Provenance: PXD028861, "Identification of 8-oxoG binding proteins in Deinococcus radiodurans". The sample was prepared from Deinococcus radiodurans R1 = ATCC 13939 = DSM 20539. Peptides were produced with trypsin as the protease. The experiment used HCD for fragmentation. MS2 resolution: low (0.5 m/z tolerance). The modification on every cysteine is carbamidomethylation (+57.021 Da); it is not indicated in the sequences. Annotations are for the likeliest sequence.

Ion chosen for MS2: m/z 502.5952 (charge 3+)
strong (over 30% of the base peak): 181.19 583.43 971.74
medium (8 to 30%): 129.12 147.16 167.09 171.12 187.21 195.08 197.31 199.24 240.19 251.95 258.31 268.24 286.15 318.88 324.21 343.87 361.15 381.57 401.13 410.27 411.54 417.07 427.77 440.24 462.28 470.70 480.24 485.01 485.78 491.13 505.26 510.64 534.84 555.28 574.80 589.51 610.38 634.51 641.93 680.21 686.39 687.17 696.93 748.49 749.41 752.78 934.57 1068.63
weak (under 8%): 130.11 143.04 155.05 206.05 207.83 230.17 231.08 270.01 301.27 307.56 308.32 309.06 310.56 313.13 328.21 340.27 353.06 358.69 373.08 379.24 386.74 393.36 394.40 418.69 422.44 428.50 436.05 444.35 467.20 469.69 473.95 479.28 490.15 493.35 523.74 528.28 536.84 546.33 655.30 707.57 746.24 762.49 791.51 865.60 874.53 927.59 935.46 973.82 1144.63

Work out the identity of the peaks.
y(1)	147.16
y(5)	589.51
y(6)	686.39
y(6)²⁺	343.87
y(8)	874.53
y(9)	971.74
y(10)	1068.63
y(10)²⁺	534.84
y(11)²⁺	583.43
b(2)	143.04
b(3)	240.19
y(1)-H2O	129.12

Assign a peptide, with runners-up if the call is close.
AAPTPPPSTPGDNRK (confidence 99%)

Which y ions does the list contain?
y1, y5, y6, y8, y9, y10 and y11.

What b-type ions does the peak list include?
b2 and b3.

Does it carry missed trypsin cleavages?
1 left uncut: after R14.